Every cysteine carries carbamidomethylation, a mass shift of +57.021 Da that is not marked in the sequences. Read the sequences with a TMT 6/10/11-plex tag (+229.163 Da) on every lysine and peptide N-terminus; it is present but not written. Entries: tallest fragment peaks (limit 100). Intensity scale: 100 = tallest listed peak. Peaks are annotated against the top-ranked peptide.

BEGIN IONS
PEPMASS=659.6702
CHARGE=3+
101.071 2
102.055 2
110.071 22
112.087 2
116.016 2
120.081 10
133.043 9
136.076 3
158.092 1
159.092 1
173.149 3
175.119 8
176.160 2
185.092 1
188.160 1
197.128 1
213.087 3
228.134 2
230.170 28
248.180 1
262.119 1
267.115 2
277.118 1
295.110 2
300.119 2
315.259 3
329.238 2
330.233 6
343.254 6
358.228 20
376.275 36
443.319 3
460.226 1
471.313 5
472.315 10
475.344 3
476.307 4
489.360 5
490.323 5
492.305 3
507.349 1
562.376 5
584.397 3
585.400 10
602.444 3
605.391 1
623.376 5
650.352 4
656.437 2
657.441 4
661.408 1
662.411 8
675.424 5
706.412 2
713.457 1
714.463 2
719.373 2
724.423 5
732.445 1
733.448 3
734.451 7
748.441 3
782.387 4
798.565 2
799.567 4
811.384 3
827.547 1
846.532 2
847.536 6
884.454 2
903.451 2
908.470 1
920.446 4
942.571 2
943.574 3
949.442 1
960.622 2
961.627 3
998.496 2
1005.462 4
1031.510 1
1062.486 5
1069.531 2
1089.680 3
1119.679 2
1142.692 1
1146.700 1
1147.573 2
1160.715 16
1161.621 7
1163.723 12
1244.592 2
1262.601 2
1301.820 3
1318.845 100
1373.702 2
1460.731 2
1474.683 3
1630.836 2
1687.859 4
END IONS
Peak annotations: 376.275 y1, 230.170 cleaved tag, 120.081 immonium F, 133.043 immonium C(cam), 623.376 b3, 724.423 b4, 562.376 y3, 476.307 b2, 748.441 y5, 475.344 y2, 1069.531 b7, 329.238 b1, 102.055 immonium E, 706.412 b4-H2O, 884.454 b5, 998.496 b6, 908.470 y6
Best match: VFFTCNACGESVK (99%)
Mods: only the fixed ones; Chemical formula: C81[13C]8H139N19[15N]2O25S2; Calculated monoisotopic mass: 1975.9901 Da; Intensity explained: 23%; Bonds covered: 11 of 12; Source protein: Cell growth-regulating nucleolar protein (LYAR, Q9NX58); Protein's organism: Homo sapiens; Neutral mass: 1975.989 Da; Order taken from the database: G9-E10

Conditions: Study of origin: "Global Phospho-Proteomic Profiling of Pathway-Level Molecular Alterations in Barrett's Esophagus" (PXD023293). The sample comes from Homo sapiens. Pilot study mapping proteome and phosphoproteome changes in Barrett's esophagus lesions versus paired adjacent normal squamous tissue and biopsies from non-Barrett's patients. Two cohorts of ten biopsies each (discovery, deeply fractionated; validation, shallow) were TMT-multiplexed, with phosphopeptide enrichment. The sample: material: esophageal biopsy; multiplexed: Barrett's esophagus, paired adjacent normal and non-Barrett's control biopsies. Digestion enzyme: trypsin. The measurements were made on Q Exactive HF-X. Multiply charged fragments may be listed at their singly charged m/z, since the data were charge-deconvoluted.